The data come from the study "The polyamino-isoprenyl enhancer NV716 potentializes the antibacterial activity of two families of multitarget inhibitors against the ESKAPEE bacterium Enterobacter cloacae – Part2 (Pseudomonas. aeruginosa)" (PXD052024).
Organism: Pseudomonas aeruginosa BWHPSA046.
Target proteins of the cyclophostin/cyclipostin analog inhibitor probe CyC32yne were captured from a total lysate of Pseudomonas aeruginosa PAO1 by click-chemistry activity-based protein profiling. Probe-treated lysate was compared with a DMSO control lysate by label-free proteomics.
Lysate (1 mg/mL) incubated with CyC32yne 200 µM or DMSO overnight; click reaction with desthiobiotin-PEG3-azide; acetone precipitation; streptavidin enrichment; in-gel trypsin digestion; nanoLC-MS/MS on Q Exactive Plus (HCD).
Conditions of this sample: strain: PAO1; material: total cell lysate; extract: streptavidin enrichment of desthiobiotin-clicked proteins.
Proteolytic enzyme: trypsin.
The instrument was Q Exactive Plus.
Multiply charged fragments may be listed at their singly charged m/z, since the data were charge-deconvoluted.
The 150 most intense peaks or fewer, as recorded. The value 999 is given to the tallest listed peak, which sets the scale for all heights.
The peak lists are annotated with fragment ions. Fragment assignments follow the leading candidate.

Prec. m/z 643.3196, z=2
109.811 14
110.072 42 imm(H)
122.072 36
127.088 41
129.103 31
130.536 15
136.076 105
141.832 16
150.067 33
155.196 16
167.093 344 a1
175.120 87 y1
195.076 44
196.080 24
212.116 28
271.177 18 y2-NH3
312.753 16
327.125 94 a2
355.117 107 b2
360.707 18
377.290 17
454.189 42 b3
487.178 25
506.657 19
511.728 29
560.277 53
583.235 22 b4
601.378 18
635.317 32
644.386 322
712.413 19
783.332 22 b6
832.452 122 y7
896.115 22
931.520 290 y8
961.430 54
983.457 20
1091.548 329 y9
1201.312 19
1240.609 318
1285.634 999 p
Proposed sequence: H[Carbamidomethyl]C[Carbamidomethyl]VETVNTIR (confidence 65%) or [Carbamidomethyl]-HC[Carbamidomethyl]VETVNTIR (confidence 25%)
These differ only in where the modification sits.
Protein match: UDP-N-acetyl-2-amino-2-deoxy-D-glucuronate oxidase (wbpB, G3XD23) | Position in protein: 286-295 | Species: Pseudomonas aeruginosa | Measured neutral mass: 1284.625 Da